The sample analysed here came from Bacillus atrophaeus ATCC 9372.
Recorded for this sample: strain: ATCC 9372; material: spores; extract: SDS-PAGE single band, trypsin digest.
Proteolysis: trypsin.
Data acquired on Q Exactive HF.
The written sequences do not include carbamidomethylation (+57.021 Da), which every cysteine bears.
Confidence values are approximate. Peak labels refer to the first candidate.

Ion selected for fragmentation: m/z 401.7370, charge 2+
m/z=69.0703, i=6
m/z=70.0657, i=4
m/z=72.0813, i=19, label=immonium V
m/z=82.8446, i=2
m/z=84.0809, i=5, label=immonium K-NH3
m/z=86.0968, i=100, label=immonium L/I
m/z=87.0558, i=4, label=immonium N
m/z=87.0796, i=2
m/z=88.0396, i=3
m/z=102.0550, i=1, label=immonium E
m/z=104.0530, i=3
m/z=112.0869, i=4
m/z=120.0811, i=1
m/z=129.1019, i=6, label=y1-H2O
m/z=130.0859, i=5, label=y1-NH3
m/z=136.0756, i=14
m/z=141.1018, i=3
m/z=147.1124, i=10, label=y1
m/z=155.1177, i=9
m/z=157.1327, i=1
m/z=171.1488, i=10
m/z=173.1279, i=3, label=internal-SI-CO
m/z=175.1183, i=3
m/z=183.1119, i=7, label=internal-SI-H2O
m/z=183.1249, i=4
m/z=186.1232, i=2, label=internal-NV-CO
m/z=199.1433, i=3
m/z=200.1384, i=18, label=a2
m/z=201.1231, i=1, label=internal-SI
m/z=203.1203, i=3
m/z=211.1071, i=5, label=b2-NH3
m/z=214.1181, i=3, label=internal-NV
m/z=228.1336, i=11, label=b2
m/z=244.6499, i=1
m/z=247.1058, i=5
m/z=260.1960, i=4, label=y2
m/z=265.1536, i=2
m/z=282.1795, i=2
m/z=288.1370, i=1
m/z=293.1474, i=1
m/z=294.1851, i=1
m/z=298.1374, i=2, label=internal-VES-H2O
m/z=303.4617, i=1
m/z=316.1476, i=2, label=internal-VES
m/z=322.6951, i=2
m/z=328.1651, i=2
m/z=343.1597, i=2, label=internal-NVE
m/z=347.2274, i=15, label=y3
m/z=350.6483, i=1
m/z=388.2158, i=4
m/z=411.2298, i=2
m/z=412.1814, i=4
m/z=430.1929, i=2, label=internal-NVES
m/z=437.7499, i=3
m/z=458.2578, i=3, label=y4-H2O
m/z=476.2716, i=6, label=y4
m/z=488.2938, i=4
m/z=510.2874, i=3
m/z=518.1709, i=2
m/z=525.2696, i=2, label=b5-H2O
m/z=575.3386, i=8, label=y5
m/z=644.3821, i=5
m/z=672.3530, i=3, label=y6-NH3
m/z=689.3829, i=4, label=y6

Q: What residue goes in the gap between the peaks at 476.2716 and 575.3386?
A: Difference 99.0670, in line with valine (V) (residue mass 99.0684).

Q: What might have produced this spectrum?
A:
1) INVESIK (very strong, 99%)

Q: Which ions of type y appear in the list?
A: y1, y2, y3, y4, y5 and y6.

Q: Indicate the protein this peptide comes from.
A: Beta-ketoacyl synthase (BATR1942_00930, A0ABM9SYB9), residues 14 to 20.